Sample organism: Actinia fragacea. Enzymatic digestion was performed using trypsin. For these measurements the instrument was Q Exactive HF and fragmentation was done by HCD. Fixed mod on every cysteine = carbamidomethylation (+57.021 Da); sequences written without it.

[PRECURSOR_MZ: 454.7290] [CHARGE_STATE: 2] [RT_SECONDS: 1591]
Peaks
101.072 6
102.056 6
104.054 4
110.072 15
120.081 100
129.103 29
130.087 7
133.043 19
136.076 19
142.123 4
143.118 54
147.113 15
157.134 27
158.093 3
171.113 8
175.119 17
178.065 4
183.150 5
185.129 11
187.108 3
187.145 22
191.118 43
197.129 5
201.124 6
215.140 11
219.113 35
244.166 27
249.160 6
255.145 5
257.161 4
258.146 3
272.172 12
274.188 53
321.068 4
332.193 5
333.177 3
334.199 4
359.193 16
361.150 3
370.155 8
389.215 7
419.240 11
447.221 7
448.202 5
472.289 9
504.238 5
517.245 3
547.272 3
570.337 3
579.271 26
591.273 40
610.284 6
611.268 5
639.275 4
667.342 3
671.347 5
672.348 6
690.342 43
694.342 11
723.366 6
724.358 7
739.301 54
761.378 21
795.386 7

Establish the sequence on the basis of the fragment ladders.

Since the precursor at m/z 454.7290 has charge 2+, its neutral mass is 907.443 Da.

Series: y; read from: C-terminus; start: water plus a proton (19.018):
y1 175.119: +156.101 = R
y2 274.188: +99.069 = V
y3 389.215: +115.027 = D
y4 504.238: +115.023 = D
y5 591.273: +87.035 = S
y6 690.342: +99.069 = V
y7 761.378: +71.036 = A
From the last y ion to the whole peptide (MH+): 147.07 = F

Match: FAVSDDVR, calculated mass 907.440 Da.

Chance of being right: 99%
Labelled peaks:
120.081 imm F
158.093 y1-NH3
175.119 y1
191.118 a2
219.113 b2
257.161 y2-NH3
258.146 AVS internal
274.188 y2
389.215 y3
504.238 y4
591.273 y5
690.342 y6
761.378 y7
Further peaks fit a co-eluting peptide: ALLYDGQK/2 at m/z 454.25, with y1 147.113, b2 185.129, y3 332.193, y4 447.221, y5 610.284, y6 723.366